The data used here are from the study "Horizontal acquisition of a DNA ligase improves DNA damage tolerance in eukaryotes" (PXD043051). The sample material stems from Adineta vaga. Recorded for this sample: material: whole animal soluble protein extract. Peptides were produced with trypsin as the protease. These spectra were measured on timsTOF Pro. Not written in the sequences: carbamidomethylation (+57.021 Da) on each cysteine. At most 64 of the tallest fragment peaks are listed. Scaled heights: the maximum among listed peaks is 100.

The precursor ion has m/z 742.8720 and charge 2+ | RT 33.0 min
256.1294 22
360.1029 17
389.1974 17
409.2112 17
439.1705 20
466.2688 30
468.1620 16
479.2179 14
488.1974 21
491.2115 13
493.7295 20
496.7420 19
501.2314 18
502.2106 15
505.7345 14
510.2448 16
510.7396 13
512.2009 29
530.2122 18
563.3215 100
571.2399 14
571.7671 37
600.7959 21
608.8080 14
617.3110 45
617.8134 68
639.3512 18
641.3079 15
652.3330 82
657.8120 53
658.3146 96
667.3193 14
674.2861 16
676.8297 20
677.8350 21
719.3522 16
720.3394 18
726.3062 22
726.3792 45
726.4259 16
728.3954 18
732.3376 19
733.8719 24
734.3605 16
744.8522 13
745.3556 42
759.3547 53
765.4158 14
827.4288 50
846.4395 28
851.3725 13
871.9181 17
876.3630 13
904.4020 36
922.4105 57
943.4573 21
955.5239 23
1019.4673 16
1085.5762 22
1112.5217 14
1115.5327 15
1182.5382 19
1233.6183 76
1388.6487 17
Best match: GLDDEKTYPYVGK (0.50); else GIDDEKTYPYVGK (0.50)
Fragment ions, assuming the first:
256.1294 22 ?
360.1029 17 int DDE
389.1974 17 ?
409.2112 17 ?
439.1705 20 ?
466.2688 30 y4+
468.1620 16 ?
479.2179 14 ?
488.1974 21 int DDEK
491.2115 13 ?
493.7295 20 ?
496.7420 19 ?
501.2314 18 b9-H2O++
502.2106 15 ?
505.7345 14 ?
510.2448 16 b9++
510.7396 13 ?
512.2009 29 b5-H2O+
530.2122 18 b5+
563.3215 100 y5+
571.2399 14 ?
571.7671 37 ?
600.7959 21 ?
608.8080 14 ?
617.3110 45 ?
617.8134 68 ?
639.3512 18 ?
641.3079 15 b11++
652.3330 82 ?
657.8120 53 y11++
658.3146 96 b6+
667.3193 14 ?
674.2861 16 ?
676.8297 20 ?
677.8350 21 ?
719.3522 16 ?
720.3394 18 ?
726.3062 22 ?
726.3792 45 y6+
726.4259 16 ?
728.3954 18 ?
732.3376 19 ?
733.8719 24 precursor-H2O++
734.3605 16 precursor-NH3++
744.8522 13 ?
745.3556 42 ?
759.3547 53 b7+
765.4158 14 ?
827.4288 50 y7+
846.4395 28 ?
851.3725 13 ?
871.9181 17 ?
876.3630 13 ?
904.4020 36 b8-H2O+
922.4105 57 b8+
943.4573 21 ?
955.5239 23 y8+
1019.4673 16 b9+
1085.5762 22 ?
1112.5217 14 ?
1115.5327 15 ?
1182.5382 19 b10+
1233.6183 76 ?
1388.6487 17 ?